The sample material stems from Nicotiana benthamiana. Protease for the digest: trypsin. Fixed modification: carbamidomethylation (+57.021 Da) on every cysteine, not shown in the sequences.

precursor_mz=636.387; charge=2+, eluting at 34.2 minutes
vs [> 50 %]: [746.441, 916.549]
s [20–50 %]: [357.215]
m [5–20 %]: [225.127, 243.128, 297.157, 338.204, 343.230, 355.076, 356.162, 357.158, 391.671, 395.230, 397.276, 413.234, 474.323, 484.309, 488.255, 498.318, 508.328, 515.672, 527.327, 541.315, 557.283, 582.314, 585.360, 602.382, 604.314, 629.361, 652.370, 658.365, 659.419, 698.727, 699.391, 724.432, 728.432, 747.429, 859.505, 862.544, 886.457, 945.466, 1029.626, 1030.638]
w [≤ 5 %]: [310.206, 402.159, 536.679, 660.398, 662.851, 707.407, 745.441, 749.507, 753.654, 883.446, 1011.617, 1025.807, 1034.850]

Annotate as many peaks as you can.
225.13 b2-H2O | 338.20 b3-H2O | 395.23 b4-H2O | 397.28 internal IIGL | 413.23 b4 | 474.32 y4 | 585.36 y5-NH3 | 602.38 y5 | 652.37 b7-H2O | 659.42 y6 | 728.43 y7-H2O | 746.44 y7 | 916.55 y9 | 1011.62 y10-H2O | 1029.63 y10 | 1030.64 y10+i

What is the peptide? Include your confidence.
EIIGLSGQTLLK - 90%

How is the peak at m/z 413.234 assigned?
The peak at m/z 413.234 comes from b4, that is, the first 4 residues (EIIG), charge 1+.

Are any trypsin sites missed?
None.

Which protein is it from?
Adrenodoxin, mitochondrial-like (LOC104234034, A0A1U7XFV2, Nicotiana sylvestris), residues 64 to 75; the same sequence is also encoded elsewhere (other genes: 4).